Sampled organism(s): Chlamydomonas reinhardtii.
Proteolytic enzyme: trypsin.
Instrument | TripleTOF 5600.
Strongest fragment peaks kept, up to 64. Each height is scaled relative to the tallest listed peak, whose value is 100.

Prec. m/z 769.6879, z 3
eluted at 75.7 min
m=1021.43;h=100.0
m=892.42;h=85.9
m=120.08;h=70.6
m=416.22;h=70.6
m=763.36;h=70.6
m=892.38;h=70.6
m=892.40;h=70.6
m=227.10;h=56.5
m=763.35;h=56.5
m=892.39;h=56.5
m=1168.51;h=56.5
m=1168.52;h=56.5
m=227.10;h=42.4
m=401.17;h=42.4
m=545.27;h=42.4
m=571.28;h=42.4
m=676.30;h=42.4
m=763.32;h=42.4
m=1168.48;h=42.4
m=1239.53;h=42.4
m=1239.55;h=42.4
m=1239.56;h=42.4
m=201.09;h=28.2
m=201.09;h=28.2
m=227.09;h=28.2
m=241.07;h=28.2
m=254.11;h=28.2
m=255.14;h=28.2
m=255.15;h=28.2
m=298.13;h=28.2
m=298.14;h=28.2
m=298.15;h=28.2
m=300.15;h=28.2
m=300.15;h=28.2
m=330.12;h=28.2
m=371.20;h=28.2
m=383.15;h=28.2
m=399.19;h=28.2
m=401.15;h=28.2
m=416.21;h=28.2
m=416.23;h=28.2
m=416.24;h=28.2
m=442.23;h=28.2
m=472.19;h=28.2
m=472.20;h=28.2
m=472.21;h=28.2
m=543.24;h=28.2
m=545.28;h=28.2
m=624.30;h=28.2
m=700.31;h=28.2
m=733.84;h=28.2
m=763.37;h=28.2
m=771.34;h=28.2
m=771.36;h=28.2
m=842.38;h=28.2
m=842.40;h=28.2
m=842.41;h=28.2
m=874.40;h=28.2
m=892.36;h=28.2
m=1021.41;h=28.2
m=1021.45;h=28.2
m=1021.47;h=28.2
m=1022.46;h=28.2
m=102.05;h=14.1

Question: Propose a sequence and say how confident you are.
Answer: AAEEAVEAAPEAFEESMESGPR (secure, 99%)

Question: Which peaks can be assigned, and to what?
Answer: 255.15: y2-NH3, 298.14: APE internal, 300.15: EAV internal, 383.15: b4-H2O, 399.19: y4-NH3, 401.17: b4, 416.22: y4, 472.20: b5, 545.27: y5, 571.28: b6, 676.30: y6, 700.31: b7, 763.35: y7, 771.36: b8, 842.38: b9, 892.38: y8, 1021.43: y9, 1168.51: y10, 1239.53: y11

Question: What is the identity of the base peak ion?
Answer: m/z 1021.43 is y9: the last 9 residues (EESMESGPR), charge 1+.

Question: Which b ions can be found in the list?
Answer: b4, b5, b6, b7, b8 and b9.